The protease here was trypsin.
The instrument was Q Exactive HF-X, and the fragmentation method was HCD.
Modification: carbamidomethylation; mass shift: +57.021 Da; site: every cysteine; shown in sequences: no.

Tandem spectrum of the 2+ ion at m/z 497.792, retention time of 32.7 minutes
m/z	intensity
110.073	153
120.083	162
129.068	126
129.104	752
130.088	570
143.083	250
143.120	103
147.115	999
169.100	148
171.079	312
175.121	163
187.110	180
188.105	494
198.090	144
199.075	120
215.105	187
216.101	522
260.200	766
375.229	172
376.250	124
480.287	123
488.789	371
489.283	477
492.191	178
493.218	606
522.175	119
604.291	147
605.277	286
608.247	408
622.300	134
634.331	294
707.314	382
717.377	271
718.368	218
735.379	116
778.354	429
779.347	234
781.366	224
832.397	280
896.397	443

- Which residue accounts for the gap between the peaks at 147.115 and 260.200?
  Difference 113.085, in line with leucine or isoleucine (L/I) (residue mass 113.084).

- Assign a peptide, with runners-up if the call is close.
  QDHQLILK (90%)

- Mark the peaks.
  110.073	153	imm. H
120.083	162	unassigned
129.068	126	unassigned
129.104	752	y1-H2O
130.088	570	y1-NH3
143.083	250	unassigned
143.120	103	unassigned
147.115	999	y1
169.100	148	unassigned
171.079	312	unassigned
175.121	163	unassigned
187.110	180	unassigned
188.105	494	unassigned
198.090	144	unassigned
199.075	120	unassigned
215.105	187	unassigned
216.101	522	a2
260.200	766	y2
375.229	172	unassigned
376.250	124	y6(2+)
480.287	123	unassigned
488.789	371	precursor-H2O(2+)
489.283	477	precursor-NH3(2+)
492.191	178	b4-NH3
493.218	606	unassigned
522.175	119	unassigned
604.291	147	b5-H2O
605.277	286	b5-NH3
608.247	408	unassigned
622.300	134	b5
634.331	294	unassigned
707.314	382	unassigned
717.377	271	b6-H2O
718.368	218	b6-NH3
735.379	116	unassigned
778.354	429	unassigned
779.347	234	unassigned
781.366	224	unassigned
832.397	280	unassigned
896.397	443	unassigned
Likely interfering peptide: VDM[Oxidation]CVDLK (2+, m/z 498.24): 215.105 b2, 375.229 y3, 522.175 b4, 634.331 y5, 781.366 y6, 896.397 y7